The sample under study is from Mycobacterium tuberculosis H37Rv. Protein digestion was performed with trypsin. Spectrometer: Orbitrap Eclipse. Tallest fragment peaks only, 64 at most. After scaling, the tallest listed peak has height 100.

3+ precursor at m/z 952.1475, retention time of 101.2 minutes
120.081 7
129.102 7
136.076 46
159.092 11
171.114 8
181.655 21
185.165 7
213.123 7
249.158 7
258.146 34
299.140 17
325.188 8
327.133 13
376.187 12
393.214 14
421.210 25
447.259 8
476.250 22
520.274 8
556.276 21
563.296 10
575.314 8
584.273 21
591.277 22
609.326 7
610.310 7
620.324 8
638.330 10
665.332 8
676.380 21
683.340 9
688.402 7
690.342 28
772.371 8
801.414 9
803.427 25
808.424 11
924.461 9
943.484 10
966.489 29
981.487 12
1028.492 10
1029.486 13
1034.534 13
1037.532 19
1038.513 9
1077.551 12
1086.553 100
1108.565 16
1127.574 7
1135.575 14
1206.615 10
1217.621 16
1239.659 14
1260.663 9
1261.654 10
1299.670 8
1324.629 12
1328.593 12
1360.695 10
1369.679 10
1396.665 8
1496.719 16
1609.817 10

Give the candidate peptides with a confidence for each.
SGLYYVPINTHLTASEAAYIVDNSGAK
Confidence: 99%
Runners-up: -

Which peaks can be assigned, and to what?
y1-H2O at 129.10, immonium Y at 136.08, b3 at 258.15, internal YY-CO at 299.14, internal PIN at 325.19, internal YY at 327.13, y8-H2O++ at 393.21, b4 at 421.21, y5 at 476.25, a5 at 556.28, internal PINTH at 563.30, b5 at 584.27, y6 at 591.28, y12-H2O++ at 610.31, b6-H2O at 665.33, internal PINTHL at 676.38, b6 at 683.34, y7 at 690.34, y8 at 803.43, y18++ at 924.46, y9 at 966.49, y19++ at 981.49, y10 at 1037.53, y21-H2O++ at 1077.55, y21++ at 1086.55, b10 at 1108.57, y22-NH3++ at 1127.57, y23++ at 1217.62, y13 at 1324.63, y15 at 1496.72, y16 at 1609.82
Likely interfering peptide: AVADADVNIDMVLQNVSK, 2+, precursor 951.49. Ions: b2 at 171.11, y4 at 447.26, y5 at 575.31, y6 at 688.40, y11 at 1260.66